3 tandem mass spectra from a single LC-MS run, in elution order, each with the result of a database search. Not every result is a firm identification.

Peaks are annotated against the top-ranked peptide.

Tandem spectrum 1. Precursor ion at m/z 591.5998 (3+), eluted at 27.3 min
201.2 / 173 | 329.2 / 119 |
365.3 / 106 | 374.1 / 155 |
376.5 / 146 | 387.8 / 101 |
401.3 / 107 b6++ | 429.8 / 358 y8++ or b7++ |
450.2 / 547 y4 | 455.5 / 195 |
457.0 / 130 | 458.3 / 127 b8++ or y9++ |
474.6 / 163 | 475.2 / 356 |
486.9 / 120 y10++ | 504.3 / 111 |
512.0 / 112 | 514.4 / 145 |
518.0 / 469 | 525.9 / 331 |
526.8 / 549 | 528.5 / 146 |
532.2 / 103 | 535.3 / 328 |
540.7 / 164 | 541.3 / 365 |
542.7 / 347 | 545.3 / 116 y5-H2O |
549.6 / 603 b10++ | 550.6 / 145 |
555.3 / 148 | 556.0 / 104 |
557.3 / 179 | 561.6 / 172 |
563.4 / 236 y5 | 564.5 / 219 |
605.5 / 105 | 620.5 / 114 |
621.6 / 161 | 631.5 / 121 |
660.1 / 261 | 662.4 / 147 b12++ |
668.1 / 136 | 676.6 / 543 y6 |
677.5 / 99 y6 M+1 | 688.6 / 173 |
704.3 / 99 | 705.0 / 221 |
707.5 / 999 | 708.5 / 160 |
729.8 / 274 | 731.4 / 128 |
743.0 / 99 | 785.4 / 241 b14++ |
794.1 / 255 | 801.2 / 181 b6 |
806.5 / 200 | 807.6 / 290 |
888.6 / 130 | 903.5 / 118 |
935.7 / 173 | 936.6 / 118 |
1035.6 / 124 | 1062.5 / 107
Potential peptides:
1. C[Carbamidomethyl]HTC[Carbamidomethyl]QNGGT[Dehydrated]VILMDGK, likely, 80%
2. something else, unlikely, 20%

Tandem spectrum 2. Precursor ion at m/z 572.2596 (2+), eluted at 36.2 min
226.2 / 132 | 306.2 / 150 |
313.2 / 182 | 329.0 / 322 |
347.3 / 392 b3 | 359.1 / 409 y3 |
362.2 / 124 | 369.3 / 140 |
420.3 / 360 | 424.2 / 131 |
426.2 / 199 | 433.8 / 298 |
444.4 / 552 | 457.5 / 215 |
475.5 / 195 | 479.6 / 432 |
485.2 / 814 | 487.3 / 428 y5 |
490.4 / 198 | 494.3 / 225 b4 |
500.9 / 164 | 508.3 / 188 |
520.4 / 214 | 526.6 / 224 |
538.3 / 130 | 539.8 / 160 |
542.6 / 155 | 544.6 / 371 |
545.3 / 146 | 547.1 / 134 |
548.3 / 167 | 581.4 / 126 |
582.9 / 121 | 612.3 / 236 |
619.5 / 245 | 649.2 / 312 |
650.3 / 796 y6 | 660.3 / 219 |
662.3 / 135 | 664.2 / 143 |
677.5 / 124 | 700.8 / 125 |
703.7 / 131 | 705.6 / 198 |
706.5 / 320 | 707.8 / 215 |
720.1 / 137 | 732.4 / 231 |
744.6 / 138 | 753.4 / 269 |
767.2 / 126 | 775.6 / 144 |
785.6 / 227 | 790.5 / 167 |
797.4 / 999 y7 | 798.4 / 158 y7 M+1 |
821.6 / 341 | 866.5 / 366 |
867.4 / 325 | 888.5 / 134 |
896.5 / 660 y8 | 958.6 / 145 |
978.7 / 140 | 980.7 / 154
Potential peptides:
1. C[Carbamidomethyl]SVFYGAPS[Formyl]K, likely, 80%
2. C[Carbamidomethyl]SVFYGAPSK[Formyl], unlikely, 5%

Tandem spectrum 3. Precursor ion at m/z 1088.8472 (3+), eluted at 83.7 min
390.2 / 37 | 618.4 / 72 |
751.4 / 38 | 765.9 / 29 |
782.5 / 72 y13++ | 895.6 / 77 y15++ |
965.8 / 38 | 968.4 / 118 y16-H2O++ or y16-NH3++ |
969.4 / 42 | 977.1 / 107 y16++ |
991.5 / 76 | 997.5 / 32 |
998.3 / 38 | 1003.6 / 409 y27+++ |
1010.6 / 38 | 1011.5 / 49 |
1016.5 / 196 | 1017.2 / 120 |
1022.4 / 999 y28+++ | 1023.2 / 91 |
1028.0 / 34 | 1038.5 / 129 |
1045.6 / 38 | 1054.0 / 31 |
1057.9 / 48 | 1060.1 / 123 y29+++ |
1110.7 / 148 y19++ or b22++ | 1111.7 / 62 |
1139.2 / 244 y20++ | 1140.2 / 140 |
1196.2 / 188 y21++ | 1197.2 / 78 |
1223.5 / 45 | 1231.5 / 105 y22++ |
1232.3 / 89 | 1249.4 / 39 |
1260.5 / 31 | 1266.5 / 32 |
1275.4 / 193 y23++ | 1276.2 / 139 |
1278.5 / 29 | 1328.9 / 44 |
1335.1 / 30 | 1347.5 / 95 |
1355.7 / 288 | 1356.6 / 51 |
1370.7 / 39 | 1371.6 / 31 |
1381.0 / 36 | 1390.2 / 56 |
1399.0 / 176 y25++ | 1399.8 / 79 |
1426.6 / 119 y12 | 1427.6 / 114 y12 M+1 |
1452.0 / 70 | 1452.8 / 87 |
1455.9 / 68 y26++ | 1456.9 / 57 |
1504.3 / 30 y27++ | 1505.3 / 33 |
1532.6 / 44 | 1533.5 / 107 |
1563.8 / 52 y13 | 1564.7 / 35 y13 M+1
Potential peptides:
1. SLGPNSC[Carbamidomethyl]SANGPGLYLIHGPNLYC[Carbamidomethyl]YSD[Dehydrated]VEK, possible, 55%
2. SLGPNSC[Carbamidomethyl]SANGPGLYLIHGPNLYC[Carbamidomethyl]YS[Dehydrated]DVEK, unlikely, 25%
3. SLGPNSC[Carbamidomethyl]SANGPGLYLIHGPNLYC[Carbamidomethyl]YSDVE[Dehydrated]K, unlikely, 5%
Protein: Hemopexin (HPX, P02790) | Position in protein: 412-441

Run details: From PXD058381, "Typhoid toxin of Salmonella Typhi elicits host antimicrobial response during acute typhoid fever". The sample was taken from Homo sapiens. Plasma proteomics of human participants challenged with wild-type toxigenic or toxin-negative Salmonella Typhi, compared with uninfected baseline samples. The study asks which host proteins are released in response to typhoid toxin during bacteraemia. Plasma immunodepleted of 14 abundant proteins (MARS-14), acetone precipitated, S-Trap trypsin digestion; nanoLC (125 min gradient, C18) on Orbitrap Elite, label-free quantification with MaxQuant. Conditions of this sample: material: blood plasma, immunodepleted of 14 abundant proteins. For digestion, trypsin was used. Fragment spectra were generated by CID and measured on LTQ Orbitrap Elite. Low-resolution MS/MS; allow 0.5 m/z on fragment masses.